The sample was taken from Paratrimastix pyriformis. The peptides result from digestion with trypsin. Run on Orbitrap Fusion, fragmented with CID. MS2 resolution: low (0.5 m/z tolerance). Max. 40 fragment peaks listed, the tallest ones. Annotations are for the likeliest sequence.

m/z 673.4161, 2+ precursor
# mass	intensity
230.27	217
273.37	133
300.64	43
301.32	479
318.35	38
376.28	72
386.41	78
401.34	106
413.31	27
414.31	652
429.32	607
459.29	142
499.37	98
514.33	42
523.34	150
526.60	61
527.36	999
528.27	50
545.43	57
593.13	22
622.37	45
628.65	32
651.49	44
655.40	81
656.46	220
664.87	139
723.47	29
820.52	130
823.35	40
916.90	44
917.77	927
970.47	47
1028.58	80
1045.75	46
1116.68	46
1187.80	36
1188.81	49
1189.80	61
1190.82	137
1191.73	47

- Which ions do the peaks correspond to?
  917.77 → y6
429.32 → b2
301.32 → b1
523.34 → y2
459.29 → y6^2
273.37 → a1
820.52 → y5
401.34 → a2
1028.58 → y7-NH3
376.28 → y1
970.47 → b7
1045.75 → y7
622.37 → y3
823.35 → b6
723.47 → y4

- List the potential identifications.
  [TMT6plex]-AQPPTVFK[TMT6plex] [99%]

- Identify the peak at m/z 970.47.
  That's b7 at m/z 970.47, in other words the first 7 residues (AQPPTVF), charge 1+.

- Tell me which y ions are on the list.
  y1, y2, y3, y4, y5, y6 and y7.

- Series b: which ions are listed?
  b1, b2, b6 and b7.

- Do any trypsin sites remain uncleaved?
  None present.